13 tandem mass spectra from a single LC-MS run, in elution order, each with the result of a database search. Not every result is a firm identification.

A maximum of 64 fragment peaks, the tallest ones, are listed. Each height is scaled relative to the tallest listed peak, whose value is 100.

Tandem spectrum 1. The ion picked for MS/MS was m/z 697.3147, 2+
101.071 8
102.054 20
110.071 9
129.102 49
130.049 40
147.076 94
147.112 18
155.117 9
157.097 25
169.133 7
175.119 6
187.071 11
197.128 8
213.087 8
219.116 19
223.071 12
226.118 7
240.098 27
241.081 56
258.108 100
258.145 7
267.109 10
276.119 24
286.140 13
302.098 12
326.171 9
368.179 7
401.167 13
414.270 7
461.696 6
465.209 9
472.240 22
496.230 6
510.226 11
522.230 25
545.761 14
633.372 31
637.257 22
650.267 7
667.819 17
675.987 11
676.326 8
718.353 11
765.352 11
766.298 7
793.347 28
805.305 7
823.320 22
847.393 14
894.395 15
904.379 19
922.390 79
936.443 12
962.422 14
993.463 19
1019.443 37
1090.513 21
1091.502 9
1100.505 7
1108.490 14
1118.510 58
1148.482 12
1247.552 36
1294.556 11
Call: VGEDGPTHEPVEQ [almost certain, 99%]
Monoisotopic mass: 1392.6157 Da; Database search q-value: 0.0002
Marked peaks: 101.071 is immonium Q; 102.054 is immonium E; 110.071 is immonium H; 129.102 is a2; 130.049 is y1-NH3; 147.076 is y1; 157.097 is b2; 169.133 is int. PV-CO; 187.071 is int. GE; 197.128 is int. PV; 258.108 is y2-H2O; 258.145 is a3; 267.109 is int. HE; 276.119 is y2; 286.140 is b3; 302.098 is int. GED; 326.171 is int. EPV; 401.167 is b4; 461.696 is b9++; 465.209 is int. PTHE; 472.240 is y4; 510.226 is b10++; 765.352 is a8; 793.347 is b8; 894.395 is a9; 904.379 is b9-H2O; 922.390 is b9; 936.443 is y8; 993.463 is y9; 1019.443 is b10; 1090.513 is a11; 1100.505 is b11-H2O; 1108.490 is y10; 1118.510 is b11; 1247.552 is b12; 1294.556 is y12

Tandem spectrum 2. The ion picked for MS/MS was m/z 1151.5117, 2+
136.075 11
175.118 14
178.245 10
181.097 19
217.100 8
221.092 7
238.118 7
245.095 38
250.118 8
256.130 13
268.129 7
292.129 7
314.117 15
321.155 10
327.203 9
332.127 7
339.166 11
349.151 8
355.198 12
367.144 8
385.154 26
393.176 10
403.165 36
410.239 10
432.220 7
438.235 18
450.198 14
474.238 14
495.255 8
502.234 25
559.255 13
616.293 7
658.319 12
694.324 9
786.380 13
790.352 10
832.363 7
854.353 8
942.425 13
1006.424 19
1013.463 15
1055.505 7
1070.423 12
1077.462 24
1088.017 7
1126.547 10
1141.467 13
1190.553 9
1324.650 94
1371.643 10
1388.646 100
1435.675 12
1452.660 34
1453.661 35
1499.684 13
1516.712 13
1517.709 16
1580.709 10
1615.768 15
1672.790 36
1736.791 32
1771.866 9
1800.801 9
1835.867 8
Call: M[Oxidation]PSAVGYQPTLASEMGAM[Dioxidation]QER [about even, 40%]; else M[Oxidation]PSAVGYQPTLASEM[Dioxidation]GAMQER [about even, 40%]; else MP[Oxidation]SAVGYQPTLASEM[Dioxidation]GAMQER [less likely, 5%]
The site of the modification is ambiguous.
Marked peaks for the first candidate: 136.075 is immonium Y; 175.118 is y1; 181.097 is b2-CH4SO; 217.100 is a2; 238.118 is int. PSA-H2O; 245.095 is b2; 256.130 is int. PSA; 268.129 is b3-CH4SO; 314.117 is b3-H2O; 332.127 is b3; 339.166 is b4-CH4SO; 349.151 is int. GYQ; 355.198 is int. PSAV; 385.154 is b4-H2O; 403.165 is b4; 432.220 is y3; 438.235 is b5-CH4SO; 474.238 is a5; 495.255 is b6-CH4SO; 502.234 is b5; 559.255 is b6; 658.319 is b7-CH4SO; 786.380 is b8-CH4SO; 832.363 is b8-H2O; 854.353 is y7; 1070.423 is y9; 1141.467 is y10; 1452.660 is y13; 1453.661 is y13 isotope; 1580.709 is y14; 1800.801 is y16

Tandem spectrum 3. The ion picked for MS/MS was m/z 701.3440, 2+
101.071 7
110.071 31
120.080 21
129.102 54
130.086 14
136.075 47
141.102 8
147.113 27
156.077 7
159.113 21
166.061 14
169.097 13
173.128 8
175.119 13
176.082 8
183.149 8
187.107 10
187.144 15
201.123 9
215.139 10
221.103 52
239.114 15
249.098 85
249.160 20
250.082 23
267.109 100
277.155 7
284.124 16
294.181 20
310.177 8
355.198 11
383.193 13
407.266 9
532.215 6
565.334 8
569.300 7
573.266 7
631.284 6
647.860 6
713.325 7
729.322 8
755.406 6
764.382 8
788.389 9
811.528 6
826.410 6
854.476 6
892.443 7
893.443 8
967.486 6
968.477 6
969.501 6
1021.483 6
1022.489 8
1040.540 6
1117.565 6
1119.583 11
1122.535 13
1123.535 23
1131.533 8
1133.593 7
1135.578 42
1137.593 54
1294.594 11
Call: KNHEEEM[Dioxidation]LALR [about even, 40%]; else anything else [about even, 60%]
Marked peaks: 110.071 is immonium H; 175.119 is y1; 764.382 is y6; 893.443 is y7; 1022.489 is y8

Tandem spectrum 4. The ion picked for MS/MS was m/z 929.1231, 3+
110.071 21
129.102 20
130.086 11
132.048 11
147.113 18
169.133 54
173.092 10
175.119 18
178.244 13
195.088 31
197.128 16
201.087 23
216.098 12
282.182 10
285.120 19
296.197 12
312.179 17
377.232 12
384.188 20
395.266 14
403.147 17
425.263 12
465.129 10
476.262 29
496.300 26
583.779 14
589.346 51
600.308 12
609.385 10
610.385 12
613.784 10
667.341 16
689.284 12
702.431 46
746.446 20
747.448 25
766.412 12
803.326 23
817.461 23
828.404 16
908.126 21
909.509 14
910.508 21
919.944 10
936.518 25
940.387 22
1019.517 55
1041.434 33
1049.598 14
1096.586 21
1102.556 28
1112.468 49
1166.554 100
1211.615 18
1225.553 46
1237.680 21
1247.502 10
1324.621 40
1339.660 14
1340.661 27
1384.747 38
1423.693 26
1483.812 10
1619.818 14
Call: HGPIALIDSDM[Oxidation]PVVVIATHNSM[Dioxidation]YEK [highly likely, 85%]; else anything else [less likely, 15%]
Monoisotopic mass: 2784.3463 Da; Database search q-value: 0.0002
Marked peaks: 110.071 is immonium H; 129.102 is y1-H2O; 130.086 is y1-NH3; 147.113 is y1; 169.133 is int. PV-CO; 173.092 is int. AT; 195.088 is b2; 197.128 is int. PV; 282.182 is int. PIA; 296.197 is int. PVV; 395.266 is int. PIAL; 465.129 is int. DSDM[Oxidation]; 476.262 is b5; 583.779 is b11++; 589.346 is b6; 689.284 is y5; 702.431 is b7; 803.326 is y6; 817.461 is b8; 940.387 is y7; 1019.517 is b10; 1041.434 is y8; 1102.556 is b11-CH4SO; 1112.468 is y9; 1166.554 is b11; 1225.553 is y10; 1324.621 is y11; 1423.693 is y12; 1619.818 is y14

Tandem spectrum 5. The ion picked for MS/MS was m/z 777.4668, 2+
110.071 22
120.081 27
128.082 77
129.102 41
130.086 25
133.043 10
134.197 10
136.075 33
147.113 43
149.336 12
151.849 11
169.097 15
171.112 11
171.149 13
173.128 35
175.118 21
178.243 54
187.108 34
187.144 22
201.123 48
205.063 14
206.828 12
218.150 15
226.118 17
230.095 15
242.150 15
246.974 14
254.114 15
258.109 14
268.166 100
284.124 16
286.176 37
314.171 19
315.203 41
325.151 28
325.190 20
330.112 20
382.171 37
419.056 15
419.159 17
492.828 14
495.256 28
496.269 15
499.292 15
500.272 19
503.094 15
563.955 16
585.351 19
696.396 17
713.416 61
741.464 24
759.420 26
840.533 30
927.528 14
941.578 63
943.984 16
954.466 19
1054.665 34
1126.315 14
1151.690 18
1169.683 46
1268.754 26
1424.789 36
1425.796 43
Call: VSVVDLTVNLAKPAK [almost certain, 99%]
Monoisotopic mass: 1552.9188 Da; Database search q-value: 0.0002
Marked peaks: 129.102 is y1-H2O; 130.086 is y1-NH3; 147.113 is y1; 169.097 is b2-H2O; 187.108 is b2; 201.123 is y2-NH3; 218.150 is y2; 268.166 is b3-H2O; 286.176 is b3; 314.171 is int. VVD; 315.203 is y3; 500.272 is b5; 585.351 is y11++; 696.396 is b7-H2O; 741.464 is y7; 840.533 is y8; 927.528 is b9; 941.578 is y9; 1054.665 is y10; 1151.690 is y11-H2O; 1169.683 is y11; 1268.754 is y12

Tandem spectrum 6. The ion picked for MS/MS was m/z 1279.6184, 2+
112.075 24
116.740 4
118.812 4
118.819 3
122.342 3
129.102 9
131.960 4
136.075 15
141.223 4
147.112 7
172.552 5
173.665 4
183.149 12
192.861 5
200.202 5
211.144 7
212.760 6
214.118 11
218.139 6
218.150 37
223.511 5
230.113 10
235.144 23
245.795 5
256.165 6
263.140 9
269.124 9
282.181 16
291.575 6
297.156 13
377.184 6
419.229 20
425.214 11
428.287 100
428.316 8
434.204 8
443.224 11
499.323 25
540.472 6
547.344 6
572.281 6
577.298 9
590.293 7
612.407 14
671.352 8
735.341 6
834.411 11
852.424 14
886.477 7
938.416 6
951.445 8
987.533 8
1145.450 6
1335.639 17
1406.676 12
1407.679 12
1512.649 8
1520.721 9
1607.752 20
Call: YVK[Formyl]GTQFVSNASC[Carbamidomethyl]TTNC[Carbamidomethyl]LAPIAK [highly likely, 90%]
Monoisotopic mass: 2557.2305 Da; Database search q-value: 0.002
Marked peaks: 129.102 is y1-H2O; 136.075 is immonium Y; 147.112 is y1; 183.149 is int. PI-CO; 211.144 is int. PI; 214.118 is int. K[Formyl]G; 218.150 is y2; 230.113 is int. TQ; 235.144 is a2; 256.165 is int. VK[Formyl]; 263.140 is b2; 282.181 is int. LAP; 377.184 is int. TQF; 419.229 is b3; 428.287 is y4; 434.204 is int. GTQF; 443.224 is int. K[Formyl]GTQ; 499.323 is y5; 577.298 is b5; 612.407 is y6; 834.411 is b7-H2O; 852.424 is b7; 886.477 is y8; 987.533 is y9; 1335.639 is y12; 1406.676 is y13; 1407.679 is y13 isotope; 1520.721 is y14; 1607.752 is y15

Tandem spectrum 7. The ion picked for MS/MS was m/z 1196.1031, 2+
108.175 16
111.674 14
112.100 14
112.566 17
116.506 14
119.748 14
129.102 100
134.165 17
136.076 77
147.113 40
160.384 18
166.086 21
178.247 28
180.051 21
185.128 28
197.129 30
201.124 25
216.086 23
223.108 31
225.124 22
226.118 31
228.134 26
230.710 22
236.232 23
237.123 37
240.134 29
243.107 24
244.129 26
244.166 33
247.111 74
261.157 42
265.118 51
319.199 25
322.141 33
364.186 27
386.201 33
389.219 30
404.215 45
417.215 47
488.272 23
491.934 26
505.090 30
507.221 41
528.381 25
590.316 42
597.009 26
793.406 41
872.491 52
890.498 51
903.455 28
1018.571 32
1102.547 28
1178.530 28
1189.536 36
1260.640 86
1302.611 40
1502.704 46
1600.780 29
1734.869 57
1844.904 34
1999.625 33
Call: LASYLDKVQALEEANNDLE[Methyl]NK [about even, 40%]; else anything else [about even, 60%]
Marked peaks: 129.102 is y1-H2O; 136.076 is immonium Y; 147.113 is y1; 185.128 is b2; 244.129 is y2-NH3; 244.166 is a3; 261.157 is y2; 322.141 is int. ASY; 364.186 is int. SYL; 386.201 is y3-H2O; 404.215 is y3; 417.215 is b4-H2O; 872.491 is b8-H2O; 890.498 is b8; 1189.536 is y10; 1302.611 is y11; 1600.780 is y14

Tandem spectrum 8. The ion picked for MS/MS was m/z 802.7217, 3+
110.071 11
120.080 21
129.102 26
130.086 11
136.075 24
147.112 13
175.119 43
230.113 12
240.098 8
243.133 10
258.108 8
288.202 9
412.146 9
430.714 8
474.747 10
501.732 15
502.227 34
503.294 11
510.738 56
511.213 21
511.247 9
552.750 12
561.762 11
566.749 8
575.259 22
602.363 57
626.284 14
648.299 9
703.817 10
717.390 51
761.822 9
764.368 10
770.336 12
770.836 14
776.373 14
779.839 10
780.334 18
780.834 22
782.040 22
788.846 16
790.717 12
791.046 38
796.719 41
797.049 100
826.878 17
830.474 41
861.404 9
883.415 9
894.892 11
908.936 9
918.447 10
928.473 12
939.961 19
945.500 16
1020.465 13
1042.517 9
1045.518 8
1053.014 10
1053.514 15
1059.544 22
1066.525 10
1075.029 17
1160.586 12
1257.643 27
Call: QEGNVLLLDEPTNDIDVNTLR and a potassium ion in place of a proton (+37.956 Da), position not fixed by the fragments [highly likely, 90%]
Marked peaks: 175.119 is y1; 230.113 is a2; 240.098 is b2-H2O; 258.108 is b2; 288.202 is y2; 412.146 is b4-NH3; 503.294 is y4; 511.213 is b5-NH3; 602.363 is y5; 717.390 is y6; 761.822 is y13-NH3++; 770.336 is y13++; 770.836 is y13++ isotope; 796.719 is p-H2O+++; 797.049 is p-NH3+++; 826.878 is y14++; 830.474 is y7; 883.415 is y15++; 928.473 is y8-NH3; 939.961 is y16++; 945.500 is y8; 1020.465 is b9; 1042.517 is y9-NH3; 1059.544 is y9; 1066.525 is y19-NH3++; 1075.029 is y19++; 1160.586 is y10; 1257.643 is y11

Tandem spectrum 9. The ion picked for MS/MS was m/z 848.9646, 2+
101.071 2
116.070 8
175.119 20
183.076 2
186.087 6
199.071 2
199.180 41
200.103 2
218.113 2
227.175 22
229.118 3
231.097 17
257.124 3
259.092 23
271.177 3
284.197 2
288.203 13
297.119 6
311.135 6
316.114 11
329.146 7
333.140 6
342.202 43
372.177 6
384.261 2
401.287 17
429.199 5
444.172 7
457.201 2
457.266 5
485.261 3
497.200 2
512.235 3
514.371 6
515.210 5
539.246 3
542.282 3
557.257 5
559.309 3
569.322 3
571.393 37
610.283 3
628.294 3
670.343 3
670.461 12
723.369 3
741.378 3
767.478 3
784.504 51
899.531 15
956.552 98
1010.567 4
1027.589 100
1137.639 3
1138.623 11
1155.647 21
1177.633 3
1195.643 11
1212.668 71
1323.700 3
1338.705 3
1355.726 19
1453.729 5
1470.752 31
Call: LLDE[Methyl]GQAGDNVGLLLR [highly likely, 90%]
Monoisotopic mass: 1695.9155 Da; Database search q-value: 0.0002
Marked peaks: 101.071 is immonium Q; 175.119 is y1; 186.087 is int. GQ; 199.180 is a2; 200.103 is int. QA; 227.175 is b2; 229.118 is int. LD; 231.097 is int. DE[Methyl]-CO; 257.124 is int. GQA; 259.092 is int. DE[Methyl]; 271.177 is y2-NH3; 284.197 is int. GLL; 288.203 is y2; 311.135 is int. E[Methyl]GQ-H2O; 316.114 is int. DE[Methyl]G; 329.146 is int. E[Methyl]GQ; 342.202 is b3; 372.177 is int. LDE[Methyl]; 384.261 is y3-NH3; 401.287 is y3; 429.199 is int. LDE[Methyl]G; 444.172 is int. DE[Methyl]GQ; 457.266 is a4; 485.261 is b4; 514.371 is y4; 542.282 is b5; 569.322 is y11-H2O++; 571.393 is y5; 670.343 is b6; 670.461 is y6; 723.369 is b7-H2O; 741.378 is b7; 767.478 is y7-NH3; 784.504 is y7; 899.531 is y8; 956.552 is y9; 1010.567 is y10-NH3; 1027.589 is y10; 1137.639 is y11-H2O; 1138.623 is y11-NH3; 1155.647 is y11; 1195.643 is y12-NH3; 1212.668 is y12; 1338.705 is y13-NH3; 1355.726 is y13; 1453.729 is y14-NH3; 1470.752 is y14

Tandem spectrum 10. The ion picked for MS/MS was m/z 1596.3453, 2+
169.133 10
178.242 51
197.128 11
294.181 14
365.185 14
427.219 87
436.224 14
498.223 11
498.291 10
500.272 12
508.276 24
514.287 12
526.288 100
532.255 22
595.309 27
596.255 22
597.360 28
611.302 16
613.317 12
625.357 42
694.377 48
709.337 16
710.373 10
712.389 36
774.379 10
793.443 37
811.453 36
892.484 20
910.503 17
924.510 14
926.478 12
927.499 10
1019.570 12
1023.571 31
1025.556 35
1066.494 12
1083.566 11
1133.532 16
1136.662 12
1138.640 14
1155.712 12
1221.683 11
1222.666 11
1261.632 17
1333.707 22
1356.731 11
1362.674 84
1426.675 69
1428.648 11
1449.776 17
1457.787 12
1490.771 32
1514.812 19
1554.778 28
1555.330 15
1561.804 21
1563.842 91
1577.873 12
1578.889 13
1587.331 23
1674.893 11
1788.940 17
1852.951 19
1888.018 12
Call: VPTLDVSVVDLTVNLAKPAKYEEIC[Carbamidomethyl]AAM[Oxidation]K as its M+1 isotope [almost certain, 99%]
Monoisotopic mass: 3189.6665 Da; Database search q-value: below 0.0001
Marked peaks: 169.133 is a2; 197.128 is b2; 365.185 is y3; 427.219 is int. PTLD; 436.224 is y4; 498.291 is a5; 508.276 is b5-H2O; 526.288 is b5; 532.255 is y5-CH4SO; 596.255 is y5; 597.360 is a6; 613.317 is int. PTLDVS; 625.357 is b6; 694.377 is b7-H2O; 709.337 is y6; 712.389 is b7; 774.379 is y7-CH4SO; 793.443 is b8-H2O; 811.453 is b8; 1025.556 is b10; 1066.494 is y9-CH4SO; 1083.566 is y19++; 1138.640 is b11; 1221.683 is b12-H2O; 1362.674 is y12-CH4SO; 1426.675 is y12; 1490.771 is y13-CH4SO; 1554.778 is y13; 1561.804 is y14-CH4SO; 1563.842 is p-CH4SO++; 1587.331 is p-NH3++; 1674.893 is y15-CH4SO; 1788.940 is y16-CH4SO; 1852.951 is y16

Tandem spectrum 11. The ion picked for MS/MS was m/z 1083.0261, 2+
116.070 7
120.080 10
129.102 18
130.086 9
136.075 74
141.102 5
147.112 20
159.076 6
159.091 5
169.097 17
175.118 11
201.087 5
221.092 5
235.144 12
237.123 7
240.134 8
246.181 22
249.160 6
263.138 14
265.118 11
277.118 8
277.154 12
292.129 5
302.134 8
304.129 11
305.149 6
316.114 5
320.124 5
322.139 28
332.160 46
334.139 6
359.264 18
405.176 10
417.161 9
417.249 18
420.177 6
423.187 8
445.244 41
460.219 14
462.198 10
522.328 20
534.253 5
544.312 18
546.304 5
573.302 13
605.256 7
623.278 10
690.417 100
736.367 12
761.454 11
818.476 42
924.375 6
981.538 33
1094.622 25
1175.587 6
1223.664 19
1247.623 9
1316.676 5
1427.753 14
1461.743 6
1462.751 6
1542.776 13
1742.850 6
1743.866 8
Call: TGYTGE[Methyl]DGFELYGAPAYIVK [highly likely, 90%]
Monoisotopic mass: 2164.0365 Da; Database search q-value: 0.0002
Marked peaks: 120.080 is immonium F; 129.102 is y1-H2O; 130.086 is y1-NH3; 136.075 is immonium Y; 141.102 is int. AP-CO; 147.112 is y1; 159.076 is b2; 169.097 is int. AP; 201.087 is int. GE[Methyl]; 221.092 is int. GY; 237.123 is int. YT-CO; 240.134 is int. APA; 246.181 is y2; 249.160 is int. LY-CO; 265.118 is int. YT; 277.118 is int. FE; 277.154 is int. LY; 292.129 is int. YGA; 302.134 is int. TGE[Methyl]; 304.129 is b3-H2O; 316.114 is int. GE[Methyl]D; 320.124 is int. DGF; 322.139 is b3; 332.160 is int. PAY; 334.139 is int. GFE; 359.264 is y3; 405.176 is b4-H2O; 417.161 is int. TGE[Methyl]D; 423.187 is b4; 445.244 is int. PAYI; 462.198 is b5-H2O; 522.328 is y4; 544.312 is int. PAYIV; 605.256 is b6-H2O; 690.417 is y6; 761.454 is y7; 818.476 is y8; 924.375 is b9-H2O; 981.538 is y9; 1094.622 is y10; 1223.664 is y11; 1427.753 is y13; 1542.776 is y14; 1742.850 is y16; 1743.866 is y16 isotope

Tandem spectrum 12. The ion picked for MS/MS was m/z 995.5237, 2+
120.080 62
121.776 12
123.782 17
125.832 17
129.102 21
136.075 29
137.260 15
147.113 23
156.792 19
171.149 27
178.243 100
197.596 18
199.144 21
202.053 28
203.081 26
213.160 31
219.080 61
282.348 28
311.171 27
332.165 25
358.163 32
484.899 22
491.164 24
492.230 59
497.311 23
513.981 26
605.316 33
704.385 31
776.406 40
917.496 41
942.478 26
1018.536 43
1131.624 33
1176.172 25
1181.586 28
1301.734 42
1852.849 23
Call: AM[Oxidation]LEDIAVLTGGVVISE[Methyl]DK [more likely than not, 70%]; else AM[Oxidation]LEDIAVLTGGVVISED[Methyl]K [less likely, 15%]
The site of the modification is ambiguous.
Marked peaks for the first candidate: 129.102 is y1-H2O; 147.113 is y1; 219.080 is b2; 332.165 is b3; 358.163 is int. LED; 492.230 is y4; 605.316 is y5; 704.385 is y6; 917.496 is y9; 1018.536 is y10; 1131.624 is y11; 1301.734 is y13

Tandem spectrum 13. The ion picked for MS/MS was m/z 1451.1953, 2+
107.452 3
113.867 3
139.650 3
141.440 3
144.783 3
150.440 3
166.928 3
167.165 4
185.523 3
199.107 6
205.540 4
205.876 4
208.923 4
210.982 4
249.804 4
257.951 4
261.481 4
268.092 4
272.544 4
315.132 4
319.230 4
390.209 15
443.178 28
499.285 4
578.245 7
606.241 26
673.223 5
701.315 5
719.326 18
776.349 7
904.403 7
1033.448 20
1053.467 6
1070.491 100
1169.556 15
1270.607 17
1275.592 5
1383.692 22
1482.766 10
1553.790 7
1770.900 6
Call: [Delta:H(2)C(2)]-TAEDYLGQEVTDAVITVPAYFSDSQR [highly likely, 90%]
Monoisotopic mass: 2900.3716 Da; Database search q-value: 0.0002
Marked peaks: 199.107 is b2; 315.132 is int. GQE; 390.209 is y3; 443.178 is b4; 578.245 is a5; 606.241 is b5; 701.315 is b6-H2O; 719.326 is b6; 776.349 is b7; 904.403 is b8; 1033.448 is b9; 1053.467 is y9-NH3; 1070.491 is y9; 1169.556 is y10; 1270.607 is y11; 1383.692 is y12; 1482.766 is y13; 1553.790 is y14

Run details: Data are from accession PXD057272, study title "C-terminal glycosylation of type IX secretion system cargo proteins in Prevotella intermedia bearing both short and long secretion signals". Organism: Prevotella intermedia ATCC 25611 = DSM 20706. Conditions of this sample: strain: ATCC 25611; medium: brain-heart infusion and tryptic soy broth with hemin, vitamin K and cysteine; time: 24 h growth. Digestion: trypsin. These spectra were measured on Orbitrap Fusion Lumos.